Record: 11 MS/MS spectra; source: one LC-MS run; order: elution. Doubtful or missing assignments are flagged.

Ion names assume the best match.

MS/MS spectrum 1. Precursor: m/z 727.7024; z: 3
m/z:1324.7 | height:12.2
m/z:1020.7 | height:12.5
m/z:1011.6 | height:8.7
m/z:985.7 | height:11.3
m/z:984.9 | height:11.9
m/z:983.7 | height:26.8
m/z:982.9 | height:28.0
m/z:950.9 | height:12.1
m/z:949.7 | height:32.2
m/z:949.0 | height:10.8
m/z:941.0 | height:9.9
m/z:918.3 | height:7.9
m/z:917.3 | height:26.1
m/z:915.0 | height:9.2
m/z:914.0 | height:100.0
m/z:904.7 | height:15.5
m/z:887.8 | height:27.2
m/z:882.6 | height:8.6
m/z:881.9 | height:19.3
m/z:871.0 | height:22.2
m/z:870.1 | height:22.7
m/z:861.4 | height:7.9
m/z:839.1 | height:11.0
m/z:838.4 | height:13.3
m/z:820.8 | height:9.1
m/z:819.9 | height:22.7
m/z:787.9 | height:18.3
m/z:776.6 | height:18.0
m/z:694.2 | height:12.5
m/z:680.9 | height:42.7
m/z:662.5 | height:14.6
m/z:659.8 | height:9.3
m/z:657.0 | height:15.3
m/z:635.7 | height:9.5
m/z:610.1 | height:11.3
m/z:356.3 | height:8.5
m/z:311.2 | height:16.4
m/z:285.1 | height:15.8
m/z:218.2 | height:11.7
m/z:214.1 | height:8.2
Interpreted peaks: {"218.2": "y2", "662.5": "y11^2", "870.1": "y15^2", "949.0": "y17^2", "657.0": "y18^3", "214.1": "b3", "285.1": "b4", "356.3": "b5", "982.9": "b19^2"}
Suggested sequence: AAAAASTSVKPIFSRDM(+15.99)NEAK
ID confidence: tentative, 60%
Alternatives: AAAAASTSVKP(+15.99)IFSRDMNEAK (doubtful, 15%)

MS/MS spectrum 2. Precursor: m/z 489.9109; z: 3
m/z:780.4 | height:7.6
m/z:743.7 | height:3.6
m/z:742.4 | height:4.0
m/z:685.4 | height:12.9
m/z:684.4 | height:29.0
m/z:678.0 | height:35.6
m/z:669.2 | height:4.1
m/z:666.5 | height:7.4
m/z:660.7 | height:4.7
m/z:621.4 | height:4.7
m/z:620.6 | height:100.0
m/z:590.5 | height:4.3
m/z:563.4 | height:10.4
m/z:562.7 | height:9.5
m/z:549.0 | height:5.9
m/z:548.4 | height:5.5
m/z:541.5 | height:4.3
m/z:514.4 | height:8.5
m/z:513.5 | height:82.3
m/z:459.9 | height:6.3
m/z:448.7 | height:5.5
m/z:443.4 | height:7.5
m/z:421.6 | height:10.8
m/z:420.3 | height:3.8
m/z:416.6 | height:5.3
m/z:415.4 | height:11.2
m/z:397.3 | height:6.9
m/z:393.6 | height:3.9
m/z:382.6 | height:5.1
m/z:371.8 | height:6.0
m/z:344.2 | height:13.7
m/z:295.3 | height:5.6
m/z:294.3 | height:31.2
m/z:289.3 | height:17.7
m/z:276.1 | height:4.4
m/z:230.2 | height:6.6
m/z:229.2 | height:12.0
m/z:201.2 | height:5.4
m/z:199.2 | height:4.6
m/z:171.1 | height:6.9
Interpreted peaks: {"289.3": "y2", "548.4": "y4", "685.4": "y5", "742.4": "y6", "371.8": "y6^2", "421.6": "y7^2", "513.5": "y9^2", "562.7": "y10^2", "620.6": "y11^2", "678.0": "y12^2", "229.2": "b2", "344.2": "b3", "590.5": "b11^2", "201.2": "a2", "415.4": "a4"}
Suggested sequence: IDDVAIVGHSD(+57.02)NR
ID confidence: tentative, 45%
Alternatives: IDDVAIVGH(+57.02)SDNR (doubtful, 30%)

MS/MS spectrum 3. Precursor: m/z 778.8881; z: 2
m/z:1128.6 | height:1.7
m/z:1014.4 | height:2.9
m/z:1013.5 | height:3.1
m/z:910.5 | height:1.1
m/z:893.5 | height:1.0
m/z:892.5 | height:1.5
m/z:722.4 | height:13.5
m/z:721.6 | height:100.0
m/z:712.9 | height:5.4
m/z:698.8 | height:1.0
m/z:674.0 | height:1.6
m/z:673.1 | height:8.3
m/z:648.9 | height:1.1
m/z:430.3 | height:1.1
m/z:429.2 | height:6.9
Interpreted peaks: {"429.2": "y4", "673.1": "y12^2", "721.6": "y13^2", "1013.5": "b9", "1128.6": "b10", "430.3": "y4 iso1"}
Suggested sequence: DPPGK(+57.02)IFNSDGPQK
ID confidence: doubtful, 35%

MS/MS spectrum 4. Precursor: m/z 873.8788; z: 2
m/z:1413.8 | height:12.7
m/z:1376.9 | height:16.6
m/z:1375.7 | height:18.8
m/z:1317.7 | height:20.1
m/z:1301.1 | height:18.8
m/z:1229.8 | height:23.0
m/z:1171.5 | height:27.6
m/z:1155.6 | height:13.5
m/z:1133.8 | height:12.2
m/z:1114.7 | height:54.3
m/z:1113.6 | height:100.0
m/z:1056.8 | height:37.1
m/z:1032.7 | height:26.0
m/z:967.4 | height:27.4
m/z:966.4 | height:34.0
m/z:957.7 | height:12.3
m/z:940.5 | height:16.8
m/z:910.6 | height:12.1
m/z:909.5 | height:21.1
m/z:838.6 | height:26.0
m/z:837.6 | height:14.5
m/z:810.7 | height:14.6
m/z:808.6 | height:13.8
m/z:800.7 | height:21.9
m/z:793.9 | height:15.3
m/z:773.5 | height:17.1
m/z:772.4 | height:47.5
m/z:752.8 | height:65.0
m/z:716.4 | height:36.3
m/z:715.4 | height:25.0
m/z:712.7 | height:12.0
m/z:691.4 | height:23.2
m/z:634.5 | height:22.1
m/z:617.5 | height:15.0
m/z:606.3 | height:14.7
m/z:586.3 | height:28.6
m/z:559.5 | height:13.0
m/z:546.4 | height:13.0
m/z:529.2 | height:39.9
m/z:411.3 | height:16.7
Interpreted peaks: {"529.2": "y3", "586.3": "y4", "772.4": "y5", "909.5": "y6", "966.4": "y7", "1113.6": "y8", "1375.7": "y10", "634.5": "b5", "838.6": "b7", "617.5": "b5-NH3", "957.7": "b8-H2O", "606.3": "a5", "773.5": "y5 iso1", "910.6": "y6 iso1", "1114.7": "y8 iso1", "1376.9": "y10 iso1"}
Suggested sequence: NEKFDFGHWGH(+57.02)C(+57.02)R
ID confidence: doubtful, 35%
Alternatives: NEKFDFGH(+57.02)WGHC(+57.02)R (doubtful, 30%)

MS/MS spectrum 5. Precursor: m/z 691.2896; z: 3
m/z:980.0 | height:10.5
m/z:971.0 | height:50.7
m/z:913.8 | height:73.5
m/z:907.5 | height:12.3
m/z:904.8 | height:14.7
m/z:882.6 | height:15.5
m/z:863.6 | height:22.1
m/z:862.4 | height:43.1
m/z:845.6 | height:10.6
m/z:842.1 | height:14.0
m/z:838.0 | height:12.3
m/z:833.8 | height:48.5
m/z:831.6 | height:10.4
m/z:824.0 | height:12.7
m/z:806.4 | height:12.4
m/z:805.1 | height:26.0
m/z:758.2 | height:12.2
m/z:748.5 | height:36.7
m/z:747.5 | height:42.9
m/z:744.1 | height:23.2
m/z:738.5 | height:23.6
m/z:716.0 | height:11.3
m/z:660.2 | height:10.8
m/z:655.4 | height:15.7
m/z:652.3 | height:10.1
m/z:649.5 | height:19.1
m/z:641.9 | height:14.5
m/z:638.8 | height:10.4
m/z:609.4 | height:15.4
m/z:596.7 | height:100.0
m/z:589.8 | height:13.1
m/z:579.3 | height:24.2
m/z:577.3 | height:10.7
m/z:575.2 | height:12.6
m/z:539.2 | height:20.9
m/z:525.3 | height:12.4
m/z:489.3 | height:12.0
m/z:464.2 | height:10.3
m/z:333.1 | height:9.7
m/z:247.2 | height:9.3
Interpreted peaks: {"247.2": "y2", "464.2": "y4", "579.3": "y5", "596.7": "b10^2", "747.5": "b12^2", "805.1": "b13^2", "833.8": "b14^2", "913.8": "b15^2", "971.0": "b16^2", "845.6": "b7-H2O", "738.5": "b12-H2O^2"}
Suggested sequence: HHC(+57.02)QGKDLTDW(+15.99)VDGC(+57.02)DL
ID confidence: leaning, 75%

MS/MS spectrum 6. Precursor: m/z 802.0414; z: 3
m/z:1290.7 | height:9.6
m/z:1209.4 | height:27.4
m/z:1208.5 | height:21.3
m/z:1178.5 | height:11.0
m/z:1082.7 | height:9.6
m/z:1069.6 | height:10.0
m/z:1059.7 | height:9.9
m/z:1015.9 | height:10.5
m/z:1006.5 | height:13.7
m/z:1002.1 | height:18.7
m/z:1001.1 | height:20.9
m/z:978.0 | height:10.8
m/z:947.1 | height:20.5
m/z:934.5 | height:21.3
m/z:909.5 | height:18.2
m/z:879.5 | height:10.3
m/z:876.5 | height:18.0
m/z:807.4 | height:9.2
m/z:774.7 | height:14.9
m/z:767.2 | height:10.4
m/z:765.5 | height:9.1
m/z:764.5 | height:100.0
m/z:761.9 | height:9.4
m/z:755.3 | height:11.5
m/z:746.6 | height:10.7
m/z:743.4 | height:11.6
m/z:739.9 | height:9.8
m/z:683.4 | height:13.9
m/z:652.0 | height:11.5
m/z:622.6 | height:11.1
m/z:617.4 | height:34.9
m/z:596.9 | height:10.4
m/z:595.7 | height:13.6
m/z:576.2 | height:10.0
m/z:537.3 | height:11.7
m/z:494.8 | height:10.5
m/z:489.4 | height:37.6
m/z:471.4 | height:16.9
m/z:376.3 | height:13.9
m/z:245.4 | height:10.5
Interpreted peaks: {"376.3": "y3", "489.4": "y4", "245.4": "y4^2", "617.4": "y5", "764.5": "y6", "934.5": "y8", "1059.7": "y20^2", "909.5": "b9", "471.4": "y4-H2O", "683.4": "b14-H2O^2 or y19^3", "765.5": "y6 iso1"}
Suggested sequence: NTAAVDHEADGSTNSGIFQINSR
ID confidence: fairly confident, 90%
Explained intensity: 43%; Bonds covered: 7 of 22; Termini: one end was not made by the enzyme; Stretches of unproven order: N1-A3, A4-A9, D10-S15, G16-I17, N21-R23

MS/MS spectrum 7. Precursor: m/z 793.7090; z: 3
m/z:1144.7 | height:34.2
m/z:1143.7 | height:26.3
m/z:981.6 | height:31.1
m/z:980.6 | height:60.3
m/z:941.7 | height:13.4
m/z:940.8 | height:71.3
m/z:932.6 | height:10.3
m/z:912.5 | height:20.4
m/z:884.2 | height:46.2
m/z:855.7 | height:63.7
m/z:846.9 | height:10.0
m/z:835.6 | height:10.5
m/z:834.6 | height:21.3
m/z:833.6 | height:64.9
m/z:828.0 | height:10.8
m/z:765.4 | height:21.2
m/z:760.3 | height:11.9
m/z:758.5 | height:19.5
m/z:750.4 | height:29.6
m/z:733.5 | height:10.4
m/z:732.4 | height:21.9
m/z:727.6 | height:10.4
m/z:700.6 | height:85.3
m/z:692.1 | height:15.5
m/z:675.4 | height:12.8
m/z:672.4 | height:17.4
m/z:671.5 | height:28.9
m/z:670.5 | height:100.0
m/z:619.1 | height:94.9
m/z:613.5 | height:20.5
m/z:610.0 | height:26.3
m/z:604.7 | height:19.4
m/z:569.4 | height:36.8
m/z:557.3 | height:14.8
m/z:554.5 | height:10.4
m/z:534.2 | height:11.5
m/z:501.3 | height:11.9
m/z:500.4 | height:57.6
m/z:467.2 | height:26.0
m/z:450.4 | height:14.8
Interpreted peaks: {"500.4": "y5", "613.5": "y6", "670.5": "y7", "833.6": "y8", "980.6": "y9", "1143.7": "y10", "534.2": "b4", "569.4": "b10^2", "619.1": "b11^2", "700.6": "b12^2", "855.7": "b14^2", "884.2": "b15^2", "940.8": "b16^2", "610.0": "b11-H2O^2", "501.3": "y5 iso1", "671.5": "y7 iso1", "834.6": "y8 iso1", "981.6": "y9 iso1"}
Suggested sequence: DSH(+57.02)HPASSFNVYFYGIPQGAK
ID confidence: doubtful, 15%
Alternatives: DSHH(+57.02)PASSFNVYFYGIPQGAK (doubtful, 15%); D(+57.02)SHHPASSFNVYFYGIPQGAK (doubtful, 5%)

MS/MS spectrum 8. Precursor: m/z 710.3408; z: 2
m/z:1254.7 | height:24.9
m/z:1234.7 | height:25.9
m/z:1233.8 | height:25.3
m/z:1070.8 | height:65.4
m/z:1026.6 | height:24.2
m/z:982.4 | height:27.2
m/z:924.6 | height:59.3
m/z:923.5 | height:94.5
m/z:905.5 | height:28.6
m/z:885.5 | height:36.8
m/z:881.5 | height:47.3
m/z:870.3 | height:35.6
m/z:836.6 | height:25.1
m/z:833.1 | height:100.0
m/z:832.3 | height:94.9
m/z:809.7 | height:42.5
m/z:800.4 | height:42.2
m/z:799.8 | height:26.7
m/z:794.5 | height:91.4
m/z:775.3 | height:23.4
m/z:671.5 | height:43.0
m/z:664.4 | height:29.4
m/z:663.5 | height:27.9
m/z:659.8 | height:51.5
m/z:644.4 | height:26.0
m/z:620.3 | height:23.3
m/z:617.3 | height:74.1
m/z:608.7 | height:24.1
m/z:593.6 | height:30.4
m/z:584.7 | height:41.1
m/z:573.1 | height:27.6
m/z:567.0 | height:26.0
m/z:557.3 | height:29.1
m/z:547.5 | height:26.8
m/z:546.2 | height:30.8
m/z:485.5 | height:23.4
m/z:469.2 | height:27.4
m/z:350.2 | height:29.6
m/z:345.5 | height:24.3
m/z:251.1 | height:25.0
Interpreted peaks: {"836.6": "y6", "923.5": "y7", "1070.8": "y8", "1233.8": "y9", "617.3": "y9^2", "350.2": "b3", "345.5": "y5-H2O^2", "905.5": "y7-H2O", "608.7": "y9-H2O^2", "1026.6": "b8-H2O", "469.2": "a4", "924.6": "y7 iso1"}
Suggested sequence: VSYFSEW(+31.99)ITQK
ID confidence: doubtful, 30%

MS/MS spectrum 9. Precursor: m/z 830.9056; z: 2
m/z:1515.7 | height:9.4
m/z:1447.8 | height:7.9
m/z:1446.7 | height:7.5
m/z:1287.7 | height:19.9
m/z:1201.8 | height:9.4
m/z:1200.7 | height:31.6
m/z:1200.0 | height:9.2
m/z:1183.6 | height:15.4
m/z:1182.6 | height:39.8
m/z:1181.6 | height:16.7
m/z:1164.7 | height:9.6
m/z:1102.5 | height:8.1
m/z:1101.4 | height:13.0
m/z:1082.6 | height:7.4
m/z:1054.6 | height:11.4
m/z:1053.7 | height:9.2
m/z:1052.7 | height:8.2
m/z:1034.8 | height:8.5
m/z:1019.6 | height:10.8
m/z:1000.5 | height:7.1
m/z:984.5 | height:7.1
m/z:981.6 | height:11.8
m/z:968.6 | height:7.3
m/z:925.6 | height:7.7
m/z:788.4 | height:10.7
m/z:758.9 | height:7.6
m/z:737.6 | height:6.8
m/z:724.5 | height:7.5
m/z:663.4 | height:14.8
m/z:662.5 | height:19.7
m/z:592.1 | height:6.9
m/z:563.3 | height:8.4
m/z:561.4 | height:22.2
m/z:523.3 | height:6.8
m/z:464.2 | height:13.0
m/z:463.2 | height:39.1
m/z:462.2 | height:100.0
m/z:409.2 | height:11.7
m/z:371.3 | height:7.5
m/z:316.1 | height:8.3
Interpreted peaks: {"561.4": "y4", "662.5": "y5", "1052.7": "y8", "1446.7": "y11", "737.6": "b6", "1034.8": "y8-H2O", "981.6": "b8-H2O", "1082.6": "b9-H2O", "462.2": "b4 or y3", "1181.6": "b10-H2O or y9-H2O", "1182.6": "b10-NH3 or y9-NH3", "1200.0": "y9 or b10", "1447.8": "y11 iso1"}
Suggested sequence: TLC(+57.02)SFQVYTVPW(+31.99)K
ID confidence: leaning, 80%

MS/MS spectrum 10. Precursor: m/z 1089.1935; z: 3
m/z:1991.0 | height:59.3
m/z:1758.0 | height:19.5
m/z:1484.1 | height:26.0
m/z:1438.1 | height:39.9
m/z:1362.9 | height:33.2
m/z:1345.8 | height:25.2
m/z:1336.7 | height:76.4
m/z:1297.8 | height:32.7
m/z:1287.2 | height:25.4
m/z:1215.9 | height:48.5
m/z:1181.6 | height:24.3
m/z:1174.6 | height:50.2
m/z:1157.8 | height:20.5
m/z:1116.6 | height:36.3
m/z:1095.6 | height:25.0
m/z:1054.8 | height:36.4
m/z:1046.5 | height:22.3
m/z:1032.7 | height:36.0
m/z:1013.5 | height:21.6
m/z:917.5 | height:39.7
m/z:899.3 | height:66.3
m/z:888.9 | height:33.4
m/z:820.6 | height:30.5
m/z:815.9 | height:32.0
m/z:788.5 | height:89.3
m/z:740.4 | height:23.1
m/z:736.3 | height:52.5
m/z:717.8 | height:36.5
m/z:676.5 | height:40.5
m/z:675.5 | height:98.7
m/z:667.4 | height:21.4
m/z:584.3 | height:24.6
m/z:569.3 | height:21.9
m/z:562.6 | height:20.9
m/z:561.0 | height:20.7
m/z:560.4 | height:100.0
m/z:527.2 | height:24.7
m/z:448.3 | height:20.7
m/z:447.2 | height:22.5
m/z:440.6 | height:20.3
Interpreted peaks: {"447.2": "y4", "560.4": "y5", "675.5": "y6", "788.5": "y7", "1438.1": "b26^2", "917.5": "b8 or b17^2", "1174.6": "b10 or y21^2", "676.5": "y6 iso1"}
Suggested sequence: LDNQGKFNAWTAQSNSASEWLQIDLGSQR with an M+1 precursor
ID confidence: tentative, 55%
Alternatives: LDNQGKFNAWTAQSNSASEWLQ(+0.98)IDLGSQR (doubtful, 35%)

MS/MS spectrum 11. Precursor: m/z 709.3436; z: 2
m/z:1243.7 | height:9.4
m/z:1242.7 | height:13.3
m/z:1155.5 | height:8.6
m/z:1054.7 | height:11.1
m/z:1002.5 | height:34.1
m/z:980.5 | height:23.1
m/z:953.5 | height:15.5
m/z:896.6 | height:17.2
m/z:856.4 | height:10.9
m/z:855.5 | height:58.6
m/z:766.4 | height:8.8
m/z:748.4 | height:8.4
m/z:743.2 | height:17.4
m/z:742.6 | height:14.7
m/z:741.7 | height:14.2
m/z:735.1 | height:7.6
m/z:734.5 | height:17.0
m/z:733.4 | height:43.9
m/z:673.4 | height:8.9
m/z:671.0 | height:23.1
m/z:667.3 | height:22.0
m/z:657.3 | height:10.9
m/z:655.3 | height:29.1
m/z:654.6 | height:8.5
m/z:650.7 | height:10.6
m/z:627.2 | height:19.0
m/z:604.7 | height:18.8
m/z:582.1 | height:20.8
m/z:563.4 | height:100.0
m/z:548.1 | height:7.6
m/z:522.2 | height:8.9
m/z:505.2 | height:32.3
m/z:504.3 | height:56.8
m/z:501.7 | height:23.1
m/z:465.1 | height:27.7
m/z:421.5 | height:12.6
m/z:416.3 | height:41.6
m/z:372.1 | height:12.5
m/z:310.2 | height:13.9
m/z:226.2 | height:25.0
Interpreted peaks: {"416.3": "y3", "563.4": "y4", "733.4": "y6", "896.6": "y7", "953.5": "y8", "1054.7": "y9", "465.1": "b4", "522.2": "b5", "742.6": "b7", "855.5": "b8", "1002.5": "b9", "504.3": "b5-H2O", "667.3": "b6-H2O", "734.5": "y6 iso1", "856.4": "b8 iso1"}
Suggested sequence: (+27.99)-GDYTGYGLFQIR
ID confidence: fairly confident, 90%
Explained intensity: 55%; Bonds covered: 7 of 11; Stretches of unproven order: G1-Y3, Q10-R12

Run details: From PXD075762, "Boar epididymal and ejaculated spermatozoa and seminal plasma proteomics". Sample organism: Sus scrofa domesticus. SDS protein extraction, SDS-PAGE (4-20%) cut into 20 bands, in-gel digestion, C18 zip-tip cleanup; nanoLC (PepMap C18 50 cm, 90 min gradient) on LTQ Orbitrap Velos, positive DDA top-20 CID. Recorded for this sample: strain: Pietrain; material: ejaculated spermatozoa; health: mature fertile; fraction: gel band 18; extract: SDS extraction, SDS-PAGE in-gel tryptic digest. The protein sample was treated with trypsin for digestion. Spectra were recorded on LTQ Orbitrap Velos using CID fragmentation. Fragment tolerance: 0.5 m/z.